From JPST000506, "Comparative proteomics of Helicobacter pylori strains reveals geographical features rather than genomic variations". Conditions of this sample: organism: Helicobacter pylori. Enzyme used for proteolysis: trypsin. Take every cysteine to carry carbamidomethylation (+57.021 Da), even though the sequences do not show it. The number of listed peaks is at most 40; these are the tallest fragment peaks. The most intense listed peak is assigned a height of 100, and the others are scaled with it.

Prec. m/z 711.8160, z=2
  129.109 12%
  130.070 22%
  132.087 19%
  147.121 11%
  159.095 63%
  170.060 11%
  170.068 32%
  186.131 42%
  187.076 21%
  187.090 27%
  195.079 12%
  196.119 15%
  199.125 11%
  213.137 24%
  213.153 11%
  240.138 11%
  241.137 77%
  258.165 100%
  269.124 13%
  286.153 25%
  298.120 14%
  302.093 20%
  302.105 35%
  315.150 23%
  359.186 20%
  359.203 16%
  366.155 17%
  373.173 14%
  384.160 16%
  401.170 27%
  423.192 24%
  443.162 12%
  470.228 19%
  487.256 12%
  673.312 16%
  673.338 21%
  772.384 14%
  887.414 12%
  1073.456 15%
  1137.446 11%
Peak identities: 423.192 = y3, 1137.446 = y9, 286.153 = b2, 401.170 = b3, 359.186 = y3-CH4SO, 487.256 = y4-CH4SO, 673.338 = y5-CH4SO, 887.414 = y7-CH4SO, 159.095 = a1, 258.165 = a2, 373.173 = a3, 302.093 = int(DAD)
Potential peptides:
  WVDADVWQM(+15.99)EK | 0.90
Modifications: oxidation on M9
Formula: C64H91N15O20S
Monoisotopic mass: 1421.6286 Da
Intensity explained: 38%
Backbone bonds with an ion: 3 of 10
Observed mass: 1421.617 Da
Order not shown by the fragments: W1-V2, A4-Q8, M9-K11